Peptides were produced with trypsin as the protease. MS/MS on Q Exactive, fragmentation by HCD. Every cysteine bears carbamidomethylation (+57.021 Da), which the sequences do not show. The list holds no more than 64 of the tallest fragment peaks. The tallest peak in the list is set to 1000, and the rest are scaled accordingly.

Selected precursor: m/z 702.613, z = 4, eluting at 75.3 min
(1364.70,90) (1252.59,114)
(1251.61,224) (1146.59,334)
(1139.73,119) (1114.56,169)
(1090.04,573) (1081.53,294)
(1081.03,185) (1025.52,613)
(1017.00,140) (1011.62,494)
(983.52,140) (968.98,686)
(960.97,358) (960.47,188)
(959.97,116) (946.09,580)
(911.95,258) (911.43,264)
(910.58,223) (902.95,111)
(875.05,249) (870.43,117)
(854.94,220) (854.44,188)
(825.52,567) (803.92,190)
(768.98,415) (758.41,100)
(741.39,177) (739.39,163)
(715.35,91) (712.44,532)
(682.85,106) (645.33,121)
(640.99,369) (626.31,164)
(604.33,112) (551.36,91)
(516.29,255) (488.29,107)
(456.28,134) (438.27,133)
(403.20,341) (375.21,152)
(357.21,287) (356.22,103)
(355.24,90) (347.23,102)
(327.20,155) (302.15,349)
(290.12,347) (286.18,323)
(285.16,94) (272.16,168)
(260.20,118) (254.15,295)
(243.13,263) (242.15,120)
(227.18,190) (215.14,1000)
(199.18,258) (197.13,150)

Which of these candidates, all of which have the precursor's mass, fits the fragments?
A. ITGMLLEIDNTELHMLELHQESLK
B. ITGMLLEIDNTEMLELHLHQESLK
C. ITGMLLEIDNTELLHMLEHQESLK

Best fit: C
In terms of matched b and y ions, the counts are 19 for A, 16 for B and 23 for C.

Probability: 0.99
Assigned peaks: 197.13 b2-H2O; 199.18 LL-CO internal; 215.14 b2; 227.18 LL internal; 243.13 LE internal; 254.15 b3-H2O; 260.20 y2; 272.16 b3; 290.12 TGM internal; 302.15 GML internal; 347.23 y3; 356.22 LLE internal; 375.21 a4; 403.20 b4; 488.29 a5; 516.29 b5; 604.33 y5; 626.31 y10^2+; 682.85 y11^2+; 739.39 y12^2+; 741.39 y6; 758.41 b7; 803.92 y13^2+; 854.44 y14^2+; 854.94 y14^2+ 13C; 870.43 y7; 902.95 y15-NH3^2+; 959.97 y16-H2O^2+; 960.47 y16-NH3^2+; 960.97 y16-NH3^2+ 13C; 968.98 y16^2+; 983.52 y8; 1017.00 y17-NH3^2+; 1025.52 y17^2+; 1081.03 y18-H2O^2+; 1081.53 y18-NH3^2+; 1090.04 y18^2+; 1114.56 y9; 1146.59 y19^2+; 1251.61 y10; 1364.70 y11
Probable second peptide in the scan: TLAAVLLGNIKPNAVGLSLIK/3 at m/z 702.44, with 286.18 b3; 357.21 b4; 456.28 b5; 1011.62 y10